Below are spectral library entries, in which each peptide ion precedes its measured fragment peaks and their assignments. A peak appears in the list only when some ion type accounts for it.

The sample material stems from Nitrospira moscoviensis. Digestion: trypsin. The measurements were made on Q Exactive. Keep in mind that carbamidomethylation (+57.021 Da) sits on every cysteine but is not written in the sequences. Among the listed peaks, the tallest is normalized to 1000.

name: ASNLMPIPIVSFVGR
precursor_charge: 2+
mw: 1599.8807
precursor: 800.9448
mz: [120.081, 159.075, 175.118, 183.148, 200.138, 202.081, 211.143, 228.133, 232.139, 245.126, 255.107, 273.118, 297.154, 310.211, 315.164, 358.207, 359.172, 368.191, 386.201, 397.239, 421.280, 437.758, 478.277, 489.245, 500.214, 517.240, 520.344, 544.309, 565.305, 643.377, 664.374, 777.458, 857.482, 874.509, 987.596, 1066.634, 1067.624, 1084.645, 1215.685, 1328.771]
intensity: [14, 20, 29, 72, 56, 45, 62, 44, 17, 27, 71, 337, 14, 40, 57, 167, 20, 17, 189, 12, 13, 25, 14, 18, 22, 38, 14, 19, 25, 19, 33, 13, 17, 225, 22, 16, 26, 1000, 131, 15]
ion: ["immonium F", "b2", "y1", "int PI-CO", "int NL-CO", "int SN", "int PI", "int NL", "y2", "a3", "b3-H2O", "b3", "int SNL-H2O", "int PIV", "int SNL", "a4", "int NLM", "b4-H2O", "b4", "int PIVS", "int PIPI", "y8 2+", "y4", "a5", "b5-NH3", "b5", "int PIPIV", "int PIVSF", "y5", "int PIVSFV", "y6", "y7", "y8-NH3", "y8", "y9", "y10-H2O", "y10-NH3", "y10", "y11", "y12"]
Conf.: 0.99

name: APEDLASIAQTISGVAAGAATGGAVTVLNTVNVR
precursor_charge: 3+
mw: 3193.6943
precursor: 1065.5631
mz: [228.136, 274.187, 287.136, 301.150, 342.129, 388.228, 413.164, 487.298, 526.252, 579.266, 588.345, 597.296, 685.360, 702.387, 779.396, 797.401, 815.467, 850.436, 868.443, 914.541, 996.492, 998.557, 1015.588, 1079.539, 1097.534, 1114.661, 1185.686, 1192.616, 1210.652, 1242.723, 1282.700, 1299.734, 1354.694, 1400.775, 1471.814, 1599.864]
intensity: [99, 153, 119, 127, 382, 364, 107, 151, 535, 118, 206, 421, 123, 677, 332, 296, 918, 164, 121, 375, 190, 142, 998, 178, 117, 639, 186, 169, 120, 480, 139, 1000, 150, 659, 349, 244]
ion: ["int LN", "y2", "int ATGG", "int AQT", "int PED", "y3", "b4", "y4", "b5", "b6-H2O", "y5", "b6", "y6-NH3", "y6", "b8-H2O", "b8", "y7", "b9-H2O", "b9", "y8", "b10", "y9-NH3", "y9", "b11-H2O", "b11", "y10", "y11", "b12-H2O", "b12", "y12", "y13-NH3", "y13", "b14", "y14", "y15", "y17"]
Conf.: 0.99

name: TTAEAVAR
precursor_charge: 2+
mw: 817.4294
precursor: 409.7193
mz: [72.081, 74.060, 84.045, 102.055, 112.087, 175.105, 175.120, 185.091, 203.102, 229.128, 246.156, 416.258, 545.300, 616.341]
intensity: [310, 278, 779, 1000, 124, 478, 496, 526, 210, 136, 108, 508, 363, 605]
ion: ["immonium V", "a1", "immonium E-H2O", "immonium E", "immonium R-NH3", "a2", "y1", "b2-H2O", "b2", "y2-NH3", "y2", "y4", "y5", "y6"]
Conf.: 0.99

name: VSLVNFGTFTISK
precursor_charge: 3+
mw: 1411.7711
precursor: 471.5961
mz: [120.081, 129.102, 130.086, 147.112, 159.112, 169.097, 173.127, 185.164, 186.123, 187.107, 201.122, 213.160, 214.117, 216.133, 221.127, 234.144, 249.122, 282.179, 300.189, 347.226, 448.274, 595.339, 696.385, 735.390, 882.458, 996.499]
intensity: [1000, 145, 83, 130, 176, 49, 302, 128, 51, 113, 313, 42, 122, 65, 46, 291, 64, 154, 73, 114, 144, 62, 58, 141, 87, 113]
ion: ["immonium F", "y1-H2O", "y1-NH3", "y1", "a2", "b2-H2O", "int SL-CO", "int LV-CO", "int VN-CO", "b2", "int SL", "int LV", "int VN", "y2-H2O", "int TF-CO", "y2", "int TF", "b3-H2O", "b3", "y3", "y4", "y5", "y6", "y7-H2O", "y8-H2O", "y9-H2O"]
Conf.: 0.99

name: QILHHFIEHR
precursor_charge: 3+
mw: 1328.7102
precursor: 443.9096
mz: [101.071, 110.071, 112.087, 120.080, 158.092, 175.118, 214.154, 224.138, 312.176, 419.716, 441.218, 474.278, 475.267, 488.251, 554.301, 612.323, 701.366, 838.429]
intensity: [124, 1000, 144, 334, 74, 727, 58, 107, 302, 188, 154, 72, 65, 64, 186, 101, 226, 90]
ion: ["a1", "immonium H", "immonium R-NH3", "immonium F", "y1-NH3", "y1", "a2", "b2-H2O", "y2", "y6 2+", "y3", "b4-H2O", "b4-NH3", "y7 2+", "y4", "b5-NH3", "y5", "y6"]
Conf.: 0.99